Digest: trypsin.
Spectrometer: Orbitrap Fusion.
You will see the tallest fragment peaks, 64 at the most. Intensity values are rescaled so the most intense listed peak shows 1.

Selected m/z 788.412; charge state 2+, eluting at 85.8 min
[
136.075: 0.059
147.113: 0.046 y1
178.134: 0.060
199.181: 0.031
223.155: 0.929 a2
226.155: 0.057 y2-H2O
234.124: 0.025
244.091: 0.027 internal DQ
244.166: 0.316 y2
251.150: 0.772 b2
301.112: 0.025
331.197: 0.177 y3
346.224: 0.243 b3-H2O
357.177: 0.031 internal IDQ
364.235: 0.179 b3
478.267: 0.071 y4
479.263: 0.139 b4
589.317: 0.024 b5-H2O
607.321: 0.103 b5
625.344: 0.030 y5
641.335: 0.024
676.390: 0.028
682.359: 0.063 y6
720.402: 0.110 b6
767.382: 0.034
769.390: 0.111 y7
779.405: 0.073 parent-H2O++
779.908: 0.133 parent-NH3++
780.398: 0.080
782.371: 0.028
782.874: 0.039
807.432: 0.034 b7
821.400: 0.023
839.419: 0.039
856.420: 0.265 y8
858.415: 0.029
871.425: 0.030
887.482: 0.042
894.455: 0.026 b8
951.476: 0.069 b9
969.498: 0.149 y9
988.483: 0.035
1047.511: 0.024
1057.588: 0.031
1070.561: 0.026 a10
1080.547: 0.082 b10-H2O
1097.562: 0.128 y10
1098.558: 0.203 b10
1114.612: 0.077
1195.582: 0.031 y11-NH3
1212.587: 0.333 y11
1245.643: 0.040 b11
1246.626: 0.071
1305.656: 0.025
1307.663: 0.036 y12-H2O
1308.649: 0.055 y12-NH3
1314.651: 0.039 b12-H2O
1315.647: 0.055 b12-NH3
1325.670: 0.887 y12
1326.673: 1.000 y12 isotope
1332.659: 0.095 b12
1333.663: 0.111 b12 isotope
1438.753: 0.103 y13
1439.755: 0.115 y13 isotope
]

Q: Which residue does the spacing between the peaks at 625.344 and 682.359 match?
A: The gap is 57.015, which matches glycine (G), residue mass 57.021.

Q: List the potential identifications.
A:
1. HIIDQLSSGFFSPK (secure, 99%)

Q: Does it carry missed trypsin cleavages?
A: None.